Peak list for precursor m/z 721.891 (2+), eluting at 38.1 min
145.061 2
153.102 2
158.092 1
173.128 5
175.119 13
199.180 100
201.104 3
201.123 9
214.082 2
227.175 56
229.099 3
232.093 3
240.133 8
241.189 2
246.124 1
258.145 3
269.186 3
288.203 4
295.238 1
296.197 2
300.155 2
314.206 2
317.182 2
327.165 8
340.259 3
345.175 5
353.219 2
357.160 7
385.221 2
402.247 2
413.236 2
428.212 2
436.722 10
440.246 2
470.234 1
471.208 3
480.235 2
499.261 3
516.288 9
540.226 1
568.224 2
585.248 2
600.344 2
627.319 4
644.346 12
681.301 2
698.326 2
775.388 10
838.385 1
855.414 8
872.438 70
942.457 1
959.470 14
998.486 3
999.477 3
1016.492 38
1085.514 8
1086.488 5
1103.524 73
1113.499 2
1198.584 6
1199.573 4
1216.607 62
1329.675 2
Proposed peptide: IILSGSPMQNNLR
Estimated confidence: 99%
Modified residues: none; Chemical formula: C61H107N19O19S; Calculated mass: 1441.7711 Da; Backbone bonds with an ion: 11 of 12; Neutral mass: 1441.767 Da
Annotation:
y1	175.12
y2	288.20
y3	402.25
y4	516.29
y5	644.35
y6	775.39
y7	872.44
y7++	436.72
y8	959.47
y8++	480.24
y9	1016.49
y10	1103.52
y11	1216.61
b2	227.18
b3	340.26
y1-NH3	158.09
y3-NH3	385.22
y4-NH3	499.26
y5-NH3	627.32
y7-NH3	855.41
y7-NH3++	428.21
y9-H2O	998.49
y10-H2O	1085.51
y10-NH3	1086.49
y11-NH3	1199.57
a2	199.18
int SG	145.06
int LS-CO	173.13
int PM-CO	201.10
int LS	201.12
int SGS-H2O	214.08
int PM	229.10
int SGS	232.09
int LSG-H2O	240.13
int LSG	258.15
int ILS-H2O	296.20
int ILS	314.21
int LSGS	345.18
int PMQ	357.16
int QNNL	470.23
int PMQNN	585.25
int PMQNNL	698.33

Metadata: Experimental condition: run type: standard. Precursors were fragmented using HCD. Source: synthetic peptides.